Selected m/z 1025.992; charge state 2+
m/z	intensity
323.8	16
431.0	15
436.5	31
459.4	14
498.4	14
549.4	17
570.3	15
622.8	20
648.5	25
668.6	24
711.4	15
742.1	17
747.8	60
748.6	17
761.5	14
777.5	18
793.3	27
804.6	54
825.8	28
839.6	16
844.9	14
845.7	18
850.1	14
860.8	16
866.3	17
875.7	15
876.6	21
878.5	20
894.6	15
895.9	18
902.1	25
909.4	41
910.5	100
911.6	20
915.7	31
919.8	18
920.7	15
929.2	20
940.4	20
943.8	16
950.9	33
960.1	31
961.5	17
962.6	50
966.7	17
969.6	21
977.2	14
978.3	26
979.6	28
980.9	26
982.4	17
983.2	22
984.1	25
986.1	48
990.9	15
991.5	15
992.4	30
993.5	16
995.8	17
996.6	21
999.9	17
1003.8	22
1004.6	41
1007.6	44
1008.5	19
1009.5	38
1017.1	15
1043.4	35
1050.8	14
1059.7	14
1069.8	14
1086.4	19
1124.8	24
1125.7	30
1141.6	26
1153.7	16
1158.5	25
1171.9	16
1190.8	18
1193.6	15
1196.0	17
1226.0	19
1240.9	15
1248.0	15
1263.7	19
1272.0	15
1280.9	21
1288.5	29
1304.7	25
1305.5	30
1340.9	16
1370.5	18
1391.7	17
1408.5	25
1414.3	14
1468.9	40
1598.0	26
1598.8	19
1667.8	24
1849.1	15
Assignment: GAHGIIVVYDVTDQESYAN
Est. probability: 99%
Modified residues: none; Formula: C90H135N23O32; Calculated monoisotopic mass: 2049.9643 Da; Matched intensity: 26%; Bonds covered: 11 of 18; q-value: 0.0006; Organism: Homo sapiens
Labelled peaks: 711.4 y6 | 1141.6 y10 | 1304.7 y11 | 436.5 b5 | 549.4 b6 | 648.5 b7 | 747.8 b8 | 910.5 b9 | 1124.8 b11 | 1226.0 b12 | 1340.9 b13 | 1468.9 b14 | 1598.0 b15 | 960.1 b18^2 | 1007.6 b10-H2O | 1017.1 p-H2O^2 | 748.6 b8+i | 911.6 b9+i | 1008.5 b10-H2O+i | 1598.8 b15+i

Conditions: Derived from Homo sapiens. Experimental condition: strain: HUVEC; material: cells. The proteins were cleaved with trypsin. Mass spectrometer: LTQ Orbitrap Elite. Fragmentation method: CID. Fragment masses are of low resolution, good to about 0.5 m/z.